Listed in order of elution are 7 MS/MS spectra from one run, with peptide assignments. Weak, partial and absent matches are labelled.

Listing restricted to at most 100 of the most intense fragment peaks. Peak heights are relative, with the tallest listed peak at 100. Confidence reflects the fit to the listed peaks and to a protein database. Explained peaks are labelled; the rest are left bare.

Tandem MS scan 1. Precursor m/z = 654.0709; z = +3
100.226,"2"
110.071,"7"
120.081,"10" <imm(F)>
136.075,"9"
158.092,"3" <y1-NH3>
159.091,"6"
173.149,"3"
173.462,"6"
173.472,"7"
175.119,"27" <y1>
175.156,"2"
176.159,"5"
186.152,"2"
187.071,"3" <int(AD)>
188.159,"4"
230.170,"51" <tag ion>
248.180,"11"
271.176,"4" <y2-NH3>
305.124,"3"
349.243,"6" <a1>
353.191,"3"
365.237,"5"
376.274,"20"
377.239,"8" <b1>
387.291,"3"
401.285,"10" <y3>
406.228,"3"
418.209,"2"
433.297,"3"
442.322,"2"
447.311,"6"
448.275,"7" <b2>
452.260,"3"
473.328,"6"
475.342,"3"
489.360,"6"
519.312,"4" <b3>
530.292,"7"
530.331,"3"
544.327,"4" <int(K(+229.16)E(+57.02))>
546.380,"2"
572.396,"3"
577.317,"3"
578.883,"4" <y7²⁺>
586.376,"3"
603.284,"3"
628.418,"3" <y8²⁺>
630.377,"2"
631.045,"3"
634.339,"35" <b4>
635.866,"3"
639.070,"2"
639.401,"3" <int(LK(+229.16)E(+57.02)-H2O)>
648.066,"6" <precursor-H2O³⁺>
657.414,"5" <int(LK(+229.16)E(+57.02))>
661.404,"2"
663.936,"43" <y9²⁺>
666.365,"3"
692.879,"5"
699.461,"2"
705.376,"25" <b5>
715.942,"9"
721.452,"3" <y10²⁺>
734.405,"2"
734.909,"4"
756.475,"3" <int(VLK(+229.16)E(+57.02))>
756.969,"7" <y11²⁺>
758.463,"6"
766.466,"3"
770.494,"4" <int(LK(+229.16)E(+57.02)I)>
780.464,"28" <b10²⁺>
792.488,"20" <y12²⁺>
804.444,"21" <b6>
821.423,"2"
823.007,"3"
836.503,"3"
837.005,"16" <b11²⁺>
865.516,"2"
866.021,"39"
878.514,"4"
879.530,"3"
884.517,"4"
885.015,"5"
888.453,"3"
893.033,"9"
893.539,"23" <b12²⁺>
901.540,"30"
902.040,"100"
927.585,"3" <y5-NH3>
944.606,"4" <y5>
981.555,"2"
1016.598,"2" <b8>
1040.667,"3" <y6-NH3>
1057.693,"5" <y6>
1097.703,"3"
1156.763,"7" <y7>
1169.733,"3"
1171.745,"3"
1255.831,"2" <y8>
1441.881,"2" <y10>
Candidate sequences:
- (+229.16)-FAADAVVLK(+229.16)E(+57.02)IIR [moderate]

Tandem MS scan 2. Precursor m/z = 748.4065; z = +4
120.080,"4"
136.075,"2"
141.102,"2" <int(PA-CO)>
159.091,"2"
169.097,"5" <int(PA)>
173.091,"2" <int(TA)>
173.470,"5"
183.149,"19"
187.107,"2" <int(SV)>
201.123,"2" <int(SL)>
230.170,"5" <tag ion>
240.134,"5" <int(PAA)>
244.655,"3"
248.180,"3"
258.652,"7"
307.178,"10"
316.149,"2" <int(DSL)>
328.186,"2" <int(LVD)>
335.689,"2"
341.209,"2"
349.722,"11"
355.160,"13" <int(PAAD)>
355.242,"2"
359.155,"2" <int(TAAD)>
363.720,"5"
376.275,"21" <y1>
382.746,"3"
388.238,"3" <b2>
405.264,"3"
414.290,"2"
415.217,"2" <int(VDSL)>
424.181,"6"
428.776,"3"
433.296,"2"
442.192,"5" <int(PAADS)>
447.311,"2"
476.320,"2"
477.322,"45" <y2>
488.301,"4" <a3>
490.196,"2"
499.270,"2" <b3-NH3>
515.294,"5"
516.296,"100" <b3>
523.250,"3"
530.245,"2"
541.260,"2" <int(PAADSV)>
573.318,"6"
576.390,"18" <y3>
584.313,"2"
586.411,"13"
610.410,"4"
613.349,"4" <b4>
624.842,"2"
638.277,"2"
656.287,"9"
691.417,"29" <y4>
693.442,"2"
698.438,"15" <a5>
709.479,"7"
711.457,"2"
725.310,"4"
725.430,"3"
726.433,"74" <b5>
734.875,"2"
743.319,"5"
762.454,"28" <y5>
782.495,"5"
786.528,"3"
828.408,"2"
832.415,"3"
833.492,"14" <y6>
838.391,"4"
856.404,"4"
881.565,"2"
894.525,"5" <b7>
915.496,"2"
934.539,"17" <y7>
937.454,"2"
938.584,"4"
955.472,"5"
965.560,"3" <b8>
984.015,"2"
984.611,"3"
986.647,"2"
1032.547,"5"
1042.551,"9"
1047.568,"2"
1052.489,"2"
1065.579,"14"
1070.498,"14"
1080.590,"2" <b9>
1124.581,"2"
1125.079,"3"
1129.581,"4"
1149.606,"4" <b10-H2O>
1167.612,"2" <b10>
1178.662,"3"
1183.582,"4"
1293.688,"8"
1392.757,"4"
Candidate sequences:
- (+229.16)-TGQPIPAADSVDSLVDIM(+15.99)TAADVTK(+229.16) via the M+1 peak [high]
Chemical formula: C123[13C]8H219N29[15N]2O45S
Share of listed intensity explained: 60%
Source protein: Pyrroloquinoline quinone-dependent pyranose dehydrogenase beta-propeller domain-containing protein (CTHT_0041120, G0SA61)
Organism: Chaetomium thermophilum

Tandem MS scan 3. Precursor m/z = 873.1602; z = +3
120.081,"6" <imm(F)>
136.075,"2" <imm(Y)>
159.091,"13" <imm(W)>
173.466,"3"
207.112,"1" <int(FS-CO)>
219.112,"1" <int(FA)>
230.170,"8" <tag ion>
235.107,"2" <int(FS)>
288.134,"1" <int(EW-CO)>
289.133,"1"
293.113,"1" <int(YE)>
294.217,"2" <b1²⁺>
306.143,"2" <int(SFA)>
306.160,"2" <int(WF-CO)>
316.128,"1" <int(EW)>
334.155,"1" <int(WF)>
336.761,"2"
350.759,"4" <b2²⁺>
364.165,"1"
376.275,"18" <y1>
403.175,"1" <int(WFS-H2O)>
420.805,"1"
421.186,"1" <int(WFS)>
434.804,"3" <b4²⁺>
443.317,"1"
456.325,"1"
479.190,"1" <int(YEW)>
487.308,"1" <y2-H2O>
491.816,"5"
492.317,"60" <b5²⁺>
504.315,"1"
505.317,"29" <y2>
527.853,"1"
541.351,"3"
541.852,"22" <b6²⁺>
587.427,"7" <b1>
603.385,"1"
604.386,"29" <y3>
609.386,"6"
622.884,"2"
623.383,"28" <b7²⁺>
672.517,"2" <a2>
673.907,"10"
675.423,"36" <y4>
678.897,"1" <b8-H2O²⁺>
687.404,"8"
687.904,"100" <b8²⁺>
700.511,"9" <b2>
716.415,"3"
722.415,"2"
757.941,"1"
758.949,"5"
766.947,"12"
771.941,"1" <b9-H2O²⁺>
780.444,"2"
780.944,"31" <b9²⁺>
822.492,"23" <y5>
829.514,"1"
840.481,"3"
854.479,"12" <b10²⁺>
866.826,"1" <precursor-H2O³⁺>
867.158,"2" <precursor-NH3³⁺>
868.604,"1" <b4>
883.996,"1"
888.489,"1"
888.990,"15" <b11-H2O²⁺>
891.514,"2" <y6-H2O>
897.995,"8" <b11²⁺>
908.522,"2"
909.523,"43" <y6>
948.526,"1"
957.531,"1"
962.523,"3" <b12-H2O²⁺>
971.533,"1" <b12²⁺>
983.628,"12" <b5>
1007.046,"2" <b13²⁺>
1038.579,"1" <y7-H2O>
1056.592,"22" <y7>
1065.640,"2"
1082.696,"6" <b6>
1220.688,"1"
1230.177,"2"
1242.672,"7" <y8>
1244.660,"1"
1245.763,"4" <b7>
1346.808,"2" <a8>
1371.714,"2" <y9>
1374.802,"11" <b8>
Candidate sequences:
- (+229.16)-K(+229.16)LPADVYEWFSFAVEK(+229.16) via the M+1 peak [very high]
Chemical formula: C118[13C]12H193N22[15N]3O31
Share of listed intensity explained: 87%
Source protein: 5-methyltetrahydropteroyltriglutamate--homocysteine S-methyltransferase (CTHT_0023250, G0S4R4)
Organism: Chaetomium thermophilum

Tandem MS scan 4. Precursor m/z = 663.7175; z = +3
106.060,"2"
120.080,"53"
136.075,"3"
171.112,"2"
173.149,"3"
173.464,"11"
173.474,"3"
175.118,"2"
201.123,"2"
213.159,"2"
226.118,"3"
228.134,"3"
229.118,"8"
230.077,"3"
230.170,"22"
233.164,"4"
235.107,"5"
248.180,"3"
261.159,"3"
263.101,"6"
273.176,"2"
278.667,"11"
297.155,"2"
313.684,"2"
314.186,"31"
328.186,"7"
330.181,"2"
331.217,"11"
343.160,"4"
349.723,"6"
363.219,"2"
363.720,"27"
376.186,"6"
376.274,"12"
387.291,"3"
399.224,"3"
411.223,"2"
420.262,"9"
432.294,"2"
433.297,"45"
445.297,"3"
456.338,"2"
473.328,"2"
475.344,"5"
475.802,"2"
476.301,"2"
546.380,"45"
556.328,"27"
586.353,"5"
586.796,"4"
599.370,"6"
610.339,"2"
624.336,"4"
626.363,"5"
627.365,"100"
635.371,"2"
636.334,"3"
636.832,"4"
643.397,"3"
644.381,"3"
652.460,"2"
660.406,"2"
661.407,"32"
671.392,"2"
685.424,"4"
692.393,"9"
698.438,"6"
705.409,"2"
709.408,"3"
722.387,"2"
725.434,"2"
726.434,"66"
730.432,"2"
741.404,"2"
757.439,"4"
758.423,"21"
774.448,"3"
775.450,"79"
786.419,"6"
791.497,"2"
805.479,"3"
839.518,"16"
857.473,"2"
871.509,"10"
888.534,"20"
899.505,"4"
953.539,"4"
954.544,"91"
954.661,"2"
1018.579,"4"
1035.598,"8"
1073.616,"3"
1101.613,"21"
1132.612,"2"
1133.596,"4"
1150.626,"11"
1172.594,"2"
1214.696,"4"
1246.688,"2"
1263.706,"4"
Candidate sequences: no peptide assigned

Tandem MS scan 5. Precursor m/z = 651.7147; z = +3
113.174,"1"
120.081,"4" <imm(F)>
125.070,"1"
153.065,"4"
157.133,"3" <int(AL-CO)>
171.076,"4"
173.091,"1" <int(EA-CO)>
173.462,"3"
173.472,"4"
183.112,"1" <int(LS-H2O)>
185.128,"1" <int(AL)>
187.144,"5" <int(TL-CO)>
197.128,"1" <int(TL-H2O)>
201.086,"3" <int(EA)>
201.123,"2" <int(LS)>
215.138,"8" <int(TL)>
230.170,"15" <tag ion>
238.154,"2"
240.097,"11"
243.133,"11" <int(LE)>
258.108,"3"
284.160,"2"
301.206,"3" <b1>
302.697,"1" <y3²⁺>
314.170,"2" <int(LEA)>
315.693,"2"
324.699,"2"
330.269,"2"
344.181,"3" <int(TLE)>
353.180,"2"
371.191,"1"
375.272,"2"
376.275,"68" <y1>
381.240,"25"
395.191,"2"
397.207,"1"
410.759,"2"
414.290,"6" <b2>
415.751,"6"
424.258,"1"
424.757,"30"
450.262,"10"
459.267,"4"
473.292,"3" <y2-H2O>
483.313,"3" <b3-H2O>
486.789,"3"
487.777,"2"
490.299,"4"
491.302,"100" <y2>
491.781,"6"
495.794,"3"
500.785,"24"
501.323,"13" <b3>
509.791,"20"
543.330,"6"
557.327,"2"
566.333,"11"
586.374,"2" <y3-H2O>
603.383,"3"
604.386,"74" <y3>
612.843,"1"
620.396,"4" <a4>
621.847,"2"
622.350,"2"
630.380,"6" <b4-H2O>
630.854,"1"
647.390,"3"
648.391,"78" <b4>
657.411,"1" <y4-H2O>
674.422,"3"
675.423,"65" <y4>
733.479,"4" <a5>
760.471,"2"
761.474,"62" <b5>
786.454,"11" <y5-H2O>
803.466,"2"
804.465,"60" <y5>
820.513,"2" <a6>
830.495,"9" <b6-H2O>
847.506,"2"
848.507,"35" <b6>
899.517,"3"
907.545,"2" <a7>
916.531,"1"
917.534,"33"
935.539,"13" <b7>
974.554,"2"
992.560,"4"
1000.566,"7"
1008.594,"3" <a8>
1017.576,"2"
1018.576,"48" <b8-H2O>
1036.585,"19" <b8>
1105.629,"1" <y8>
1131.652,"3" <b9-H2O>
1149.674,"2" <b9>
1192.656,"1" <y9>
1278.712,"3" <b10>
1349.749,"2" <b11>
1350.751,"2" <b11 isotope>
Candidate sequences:
- (+229.16)-ALSFLSSTLEALDK(+229.16) [very high]
Chemical formula: C83[13C]8H151N17[15N]2O27
Precursor mass error: -0.7 ppm
Share of listed intensity explained: 73%
Source protein: MMS19 nucleotide excision repair protein (CTHT_0009200, G0S092)
Organism: Chaetomium thermophilum

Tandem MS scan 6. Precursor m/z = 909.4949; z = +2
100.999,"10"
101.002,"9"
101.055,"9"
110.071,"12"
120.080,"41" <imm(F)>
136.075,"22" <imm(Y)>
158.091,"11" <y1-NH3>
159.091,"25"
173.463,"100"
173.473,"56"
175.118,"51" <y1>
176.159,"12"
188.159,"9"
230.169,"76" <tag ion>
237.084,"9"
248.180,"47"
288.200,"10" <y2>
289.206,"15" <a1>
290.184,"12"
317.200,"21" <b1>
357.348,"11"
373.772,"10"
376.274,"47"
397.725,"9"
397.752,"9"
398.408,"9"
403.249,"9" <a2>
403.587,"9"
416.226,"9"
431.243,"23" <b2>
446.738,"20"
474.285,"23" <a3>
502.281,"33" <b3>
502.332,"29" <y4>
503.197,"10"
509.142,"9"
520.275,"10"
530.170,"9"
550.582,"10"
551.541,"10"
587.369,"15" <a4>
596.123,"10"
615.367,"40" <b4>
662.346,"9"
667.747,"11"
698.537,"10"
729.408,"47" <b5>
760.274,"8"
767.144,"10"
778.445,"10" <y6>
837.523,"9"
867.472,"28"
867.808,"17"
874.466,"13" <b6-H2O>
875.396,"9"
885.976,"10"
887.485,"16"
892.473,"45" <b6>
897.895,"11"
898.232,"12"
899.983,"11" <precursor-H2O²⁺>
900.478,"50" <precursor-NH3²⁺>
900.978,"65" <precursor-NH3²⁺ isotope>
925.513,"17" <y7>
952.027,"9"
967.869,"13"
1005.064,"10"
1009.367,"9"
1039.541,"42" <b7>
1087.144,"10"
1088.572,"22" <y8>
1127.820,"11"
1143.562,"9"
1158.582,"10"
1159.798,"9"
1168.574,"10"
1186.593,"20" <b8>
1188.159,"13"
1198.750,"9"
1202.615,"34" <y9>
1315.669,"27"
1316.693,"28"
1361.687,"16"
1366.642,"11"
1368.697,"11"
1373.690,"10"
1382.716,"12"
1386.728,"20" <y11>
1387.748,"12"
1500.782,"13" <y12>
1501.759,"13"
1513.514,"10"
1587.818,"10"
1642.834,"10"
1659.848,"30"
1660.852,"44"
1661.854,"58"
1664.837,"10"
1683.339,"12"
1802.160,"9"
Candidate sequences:
- (+229.16)-SNALNYFFETLLR via the M+1 peak [very high]
Chemical formula: C82[13C]4H130N19[15N]O23
Share of listed intensity explained: 42%
Source protein: SEC7 domain-containing protein (CTHT_0032010, G0S4X5)
Organism: Chaetomium thermophilum

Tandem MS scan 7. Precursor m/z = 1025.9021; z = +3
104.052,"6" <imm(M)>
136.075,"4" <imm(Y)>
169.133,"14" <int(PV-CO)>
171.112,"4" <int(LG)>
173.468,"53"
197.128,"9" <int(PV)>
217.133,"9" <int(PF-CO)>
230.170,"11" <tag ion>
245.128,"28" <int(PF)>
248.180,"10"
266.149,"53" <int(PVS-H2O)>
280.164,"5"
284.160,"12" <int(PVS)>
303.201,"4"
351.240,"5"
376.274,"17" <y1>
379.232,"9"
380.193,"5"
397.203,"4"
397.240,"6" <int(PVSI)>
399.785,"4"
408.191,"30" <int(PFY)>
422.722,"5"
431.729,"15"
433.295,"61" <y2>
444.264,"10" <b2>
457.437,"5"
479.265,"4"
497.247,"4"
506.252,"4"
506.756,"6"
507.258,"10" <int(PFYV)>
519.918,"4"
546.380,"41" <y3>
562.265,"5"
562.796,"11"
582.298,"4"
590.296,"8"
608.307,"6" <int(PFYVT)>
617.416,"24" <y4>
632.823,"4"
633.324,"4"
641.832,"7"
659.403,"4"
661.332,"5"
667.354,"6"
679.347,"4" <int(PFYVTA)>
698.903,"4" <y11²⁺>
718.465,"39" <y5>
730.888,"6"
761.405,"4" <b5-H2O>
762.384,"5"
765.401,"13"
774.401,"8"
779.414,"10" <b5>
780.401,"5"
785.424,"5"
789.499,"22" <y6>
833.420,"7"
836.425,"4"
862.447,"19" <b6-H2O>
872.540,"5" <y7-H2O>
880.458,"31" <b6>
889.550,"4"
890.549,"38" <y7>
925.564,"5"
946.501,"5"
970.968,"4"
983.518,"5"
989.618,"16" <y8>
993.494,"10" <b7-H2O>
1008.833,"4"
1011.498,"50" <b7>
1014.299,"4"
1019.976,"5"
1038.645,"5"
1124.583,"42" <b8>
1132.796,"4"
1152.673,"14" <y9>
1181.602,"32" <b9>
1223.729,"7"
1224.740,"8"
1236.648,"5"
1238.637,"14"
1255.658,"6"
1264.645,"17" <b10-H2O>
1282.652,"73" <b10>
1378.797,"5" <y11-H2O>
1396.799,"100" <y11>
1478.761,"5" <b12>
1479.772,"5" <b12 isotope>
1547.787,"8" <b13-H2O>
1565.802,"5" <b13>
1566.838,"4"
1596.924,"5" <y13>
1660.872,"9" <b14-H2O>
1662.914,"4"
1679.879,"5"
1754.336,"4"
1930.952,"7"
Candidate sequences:
- (+229.16)-VDFSTTMLGTPVSIPFYVTATALGK(+229.16) via the M+1 peak [very high]
Chemical formula: C137[13C]8H230N28[15N]2O40S
Share of listed intensity explained: 72%
Source protein: L-lactate dehydrogenase (cytochrome) (CTHT_0032370, G0S561)
Organism: Chaetomium thermophilum

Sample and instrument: Taxon: Thermochaetoides thermophila. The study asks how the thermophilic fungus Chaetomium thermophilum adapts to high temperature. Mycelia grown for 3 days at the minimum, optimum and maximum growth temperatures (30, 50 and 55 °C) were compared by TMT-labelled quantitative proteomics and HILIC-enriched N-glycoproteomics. The sample: strain: CGMCC 3.17990; material: mycelium; medium: CCM medium; time: 3 days growth; temperature: 30, 50 and 55 °C mixed in one TMT set; fraction: 18. Protease used: trypsin. Which instrument and fragmentation? Q Exactive Plus and HCD.